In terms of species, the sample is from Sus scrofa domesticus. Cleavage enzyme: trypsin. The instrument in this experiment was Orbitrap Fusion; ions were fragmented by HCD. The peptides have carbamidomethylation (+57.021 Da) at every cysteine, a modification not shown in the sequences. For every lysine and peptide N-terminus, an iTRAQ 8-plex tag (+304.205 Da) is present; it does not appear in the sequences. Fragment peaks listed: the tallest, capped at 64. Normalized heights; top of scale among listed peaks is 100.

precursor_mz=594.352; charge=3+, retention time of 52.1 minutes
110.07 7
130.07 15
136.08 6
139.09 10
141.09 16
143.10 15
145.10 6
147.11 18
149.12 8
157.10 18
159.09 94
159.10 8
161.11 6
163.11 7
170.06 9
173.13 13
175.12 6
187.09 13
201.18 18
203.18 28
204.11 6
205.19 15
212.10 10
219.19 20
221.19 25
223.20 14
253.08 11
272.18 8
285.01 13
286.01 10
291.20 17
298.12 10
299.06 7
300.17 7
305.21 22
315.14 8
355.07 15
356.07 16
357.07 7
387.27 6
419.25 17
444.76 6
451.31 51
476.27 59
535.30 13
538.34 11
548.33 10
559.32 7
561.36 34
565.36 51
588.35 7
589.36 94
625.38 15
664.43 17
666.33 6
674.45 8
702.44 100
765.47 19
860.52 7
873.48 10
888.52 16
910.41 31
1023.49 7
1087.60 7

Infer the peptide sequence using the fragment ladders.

Taking the precursor at m/z 594.352 with its charge of 3+, we get a neutral mass of 1780.034 Da.

The y series goes from the C-terminus, and its starting value is water plus a proton (19.018):
y1 451.31: +432.29 = K(+304.21)
y2 565.36: +114.05 = N
y3 664.43: +99.07 = V
y4 765.47: +101.04 = T
Last y ion to MH+: 1015.57 = an unread stretch

Stepping through the b ions from the N-terminus, beginning from a proton (1.007):
b1 419.25: +418.24 = N with the terminal +304.21
b2 476.27: +57.02 = G
b3 589.36: +113.09 = L/I
b4 702.44: +113.08 = L/I
b5 888.52: +186.08 = W

Joining the ladders at b 888.52 and y 765.47: 128.06 = Q

The matched sequence, NGILWQTVNK, has a theoretical mass of 1780.046 Da. The mass differences alone cannot distinguish L from I.

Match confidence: secure, 99%
Explained peaks: 159.09 imm. W | 315.14 internal WQ | 419.25 b1+ | 451.31 y1+ | 476.27 b2+ | 548.33 y2-NH3+ | 561.36 a3+ | 565.36 y2+ | 588.35 precursor-H2O+++ | 589.36 b3+ | 664.43 y3+ | 702.44 b4+ | 765.47 y4+ | 860.52 a5+ | 888.52 b5+